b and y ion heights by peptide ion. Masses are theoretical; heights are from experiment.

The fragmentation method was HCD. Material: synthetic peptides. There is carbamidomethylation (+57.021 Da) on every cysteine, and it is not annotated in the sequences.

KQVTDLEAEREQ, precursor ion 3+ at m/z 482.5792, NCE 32
- 147.076 : 5 "y1"
- 229.142 : 1 "b4^2"
- 257.161 : 3 "b2"
- 276.119 : 1 "y2"
- 286.656 : 1 "b5^2"
- 316.654 : 4 "y5^2"
- 356.229 : 8 "b3"
- 381.175 : 1 "y6^2"
- 407.719 : 1 "b7^2"
- 432.220 : 17 "y3"
- 457.277 : 3 "b4"
- 561.263 : 36 "y4"
- 572.304 : 65 "b5"
- 585.809 : 1 "b10^2"
- 632.300 : 100 "y5"
- 650.331 : 2 "b11^2"
- 685.388 : 35 "b6"
- 761.342 : 29 "y6"
- 814.430 : 9 "b7"
- 874.427 : 1 "y7"
- 885.468 : 1 "b8"

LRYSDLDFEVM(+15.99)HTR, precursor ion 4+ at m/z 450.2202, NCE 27
- 175.119 : 4 "y1"
- 207.116 : 1 "y3^2"
- 217.132 : 1 "b3^2"
- 260.648 : 1 "b4^2"
- 270.192 : 7 "b2"
- 276.167 : 8 "y2"
- 280.634 : 3 "y4^2"
- 312.485 : 6 "y7^3"
- 318.161 : 8 "b5^2"
- 330.168 : 15 "y5^2"
- 350.827 : 1 "y8^3"
- 374.703 : 3 "b6^2"
- 388.522 : 1 "y9^3"
- 394.690 : 17 "y6^2"
- 413.226 : 18 "y3"
- 432.217 : 3 "b7^2"
- 433.256 : 2 "b3"
- 468.224 : 48 "y7^2"
- 520.288 : 7 "b4"
- 525.737 : 53 "y8^2"
- 560.261 : 16 "y4"
- 562.263 : 2 "y13^3"
- 582.279 : 6 "y9^2"
- 635.315 : 100 "b5"
- 639.793 : 2 "y10^2"
- 659.329 : 18 "y5"
- 748.399 : 11 "b6"
- 788.372 : 9 "y6"
- 863.426 : 11 "b7"
- 935.440 : 1 "y7"
- 1050.467 : 1 "y8"

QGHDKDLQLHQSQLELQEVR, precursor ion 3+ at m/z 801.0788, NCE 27
- 175.119 : 30 "y1"
- 274.187 : 52 "y2"
- 323.146 : 19 "b3"
- 403.230 : 16 "y3"
- 438.173 : 19 "b4"
- 531.289 : 15 "y4"
- 586.794 : 72 "b10^2"
- 644.373 : 33 "y5"
- 650.823 : 88 "b11^2"
- 683.857 : 75 "y11^2"
- 694.339 : 18 "b12^2"
- 740.399 : 38 "y12^2"
- 773.415 : 51 "y6"
- 860.971 : 50 "y14^2"
- 879.432 : 25 "b15^2"
- 886.499 : 45 "y7"
- 918.484 : 19 "y15^2"
- 935.974 : 13 "b16^2"
- 982.532 : 39 "y16^2"
- 1014.558 : 26 "y8"
- 1040.045 : 33 "y17^2"
- 1101.590 : 100 "y9"
- 1172.581 : 21 "b10"
- 1229.648 : 75 "y10"
- 1366.707 : 22 "y11"

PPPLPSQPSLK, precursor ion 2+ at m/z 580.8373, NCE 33
- 147.113 : 13 "y1"
- 195.113 : 9 "b2"
- 260.197 : 4 "y2"
- 347.229 : 1 "y3"
- 378.716 : 8 "y7^2"
- 405.250 : 6 "b4"
- 444.282 : 12 "y4"
- 483.785 : 7 "y9^2"
- 532.311 : 100 "y10^2"
- 717.393 : 3 "b7"
- 756.425 : 33 "y7"
- 869.509 : 4 "y8"
- 966.562 : 26 "y9"
- 1063.615 : 7 "y10"

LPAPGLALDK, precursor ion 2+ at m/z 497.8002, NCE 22
- 147.113 : 5 "y1"
- 211.144 : 22 "b2"
- 262.140 : 1 "y2"
- 282.181 : 24 "b3"
- 357.213 : 7 "y7^2"
- 392.732 : 12 "y8^2"
- 441.258 : 100 "y9^2"
- 446.261 : 1 "y4"
- 616.366 : 2 "y6"
- 713.419 : 36 "y7"
- 784.456 : 23 "y8"
- 848.488 : 3 "b9"
- 881.509 : 8 "y9"

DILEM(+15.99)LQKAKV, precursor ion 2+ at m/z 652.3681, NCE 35
- 118.086 : 3 "y1"
- 229.118 : 100 "b2"
- 246.181 : 35 "y2"
- 317.218 : 15 "y3"
- 342.202 : 26 "b3"
- 417.249 : 6 "y7^2"
- 445.313 : 29 "y4"
- 471.245 : 13 "b4"
- 481.771 : 7 "y8^2"
- 494.263 : 1 "b8^2"
- 538.313 : 24 "y9^2"
- 573.372 : 12 "y5"
- 593.829 : 1 "b10^2"
- 594.855 : 2 "y10^2"
- 618.280 : 9 "b5"
- 686.456 : 16 "y6"
- 731.364 : 5 "b6"
- 833.491 : 18 "y7"
- 859.423 : 2 "b7"
- 962.534 : 23 "y8"
- 1058.555 : 9 "b9"
- 1075.618 : 16 "y9"